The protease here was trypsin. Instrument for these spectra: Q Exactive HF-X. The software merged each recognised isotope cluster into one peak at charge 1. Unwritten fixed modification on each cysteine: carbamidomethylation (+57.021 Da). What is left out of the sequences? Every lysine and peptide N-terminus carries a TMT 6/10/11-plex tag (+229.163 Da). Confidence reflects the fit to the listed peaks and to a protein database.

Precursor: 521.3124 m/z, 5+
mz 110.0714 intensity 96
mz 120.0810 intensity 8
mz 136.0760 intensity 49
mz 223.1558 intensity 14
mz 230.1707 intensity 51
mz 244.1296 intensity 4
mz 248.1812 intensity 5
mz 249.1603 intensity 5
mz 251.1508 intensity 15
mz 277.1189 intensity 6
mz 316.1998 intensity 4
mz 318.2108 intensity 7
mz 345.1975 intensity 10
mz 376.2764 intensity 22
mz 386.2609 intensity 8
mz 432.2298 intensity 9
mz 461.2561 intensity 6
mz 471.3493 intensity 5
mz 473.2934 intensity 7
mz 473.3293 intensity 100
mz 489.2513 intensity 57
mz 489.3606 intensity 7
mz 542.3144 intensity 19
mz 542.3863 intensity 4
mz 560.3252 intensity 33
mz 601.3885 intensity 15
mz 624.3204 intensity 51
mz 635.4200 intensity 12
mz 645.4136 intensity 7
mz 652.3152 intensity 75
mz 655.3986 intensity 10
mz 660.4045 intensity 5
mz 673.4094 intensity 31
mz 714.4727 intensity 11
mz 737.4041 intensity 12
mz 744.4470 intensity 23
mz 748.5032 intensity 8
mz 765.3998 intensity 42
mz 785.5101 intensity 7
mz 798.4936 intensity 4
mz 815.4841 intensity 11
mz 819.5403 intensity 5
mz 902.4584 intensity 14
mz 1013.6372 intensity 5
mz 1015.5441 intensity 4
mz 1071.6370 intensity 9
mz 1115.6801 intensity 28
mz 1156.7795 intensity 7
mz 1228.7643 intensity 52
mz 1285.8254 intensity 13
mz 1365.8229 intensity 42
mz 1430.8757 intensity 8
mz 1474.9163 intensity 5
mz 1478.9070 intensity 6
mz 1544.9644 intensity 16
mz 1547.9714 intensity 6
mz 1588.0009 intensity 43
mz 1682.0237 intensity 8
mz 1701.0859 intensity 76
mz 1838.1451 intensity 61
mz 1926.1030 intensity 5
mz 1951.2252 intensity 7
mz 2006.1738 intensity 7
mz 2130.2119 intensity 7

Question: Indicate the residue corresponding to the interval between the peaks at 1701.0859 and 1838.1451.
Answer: Observed difference: 137.0592. Matching residue: histidine (H). Residue mass: 137.0589.

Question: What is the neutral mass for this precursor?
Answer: 2601.526 Da; that is (m/z − 1.00728) times 5.

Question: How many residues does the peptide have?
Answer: 16 residues long.

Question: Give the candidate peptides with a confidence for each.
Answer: DSGYLHLLYKRPLDPK, probability 0.99

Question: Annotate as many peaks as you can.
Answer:
immonium H	110.0714
immonium Y	136.0760
LH-CO internal	223.1558
intact tag	230.1707
LH internal	251.1508
b1	345.1975
y1	376.2764
b2	432.2298
a3	461.2561
y2	473.3293
b3	489.2513
a4	624.3204
b4	652.3152
a5	737.4041
b5	765.3998
y5	798.4936
b6	902.4584
b7	1015.5441
y8	1474.9163
y9	1588.0009
y10	1701.0859
y11	1838.1451
y12	1951.2252
b14	2130.2119

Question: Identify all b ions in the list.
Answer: b1, b2, b3, b4, b5, b6, b7 and b14.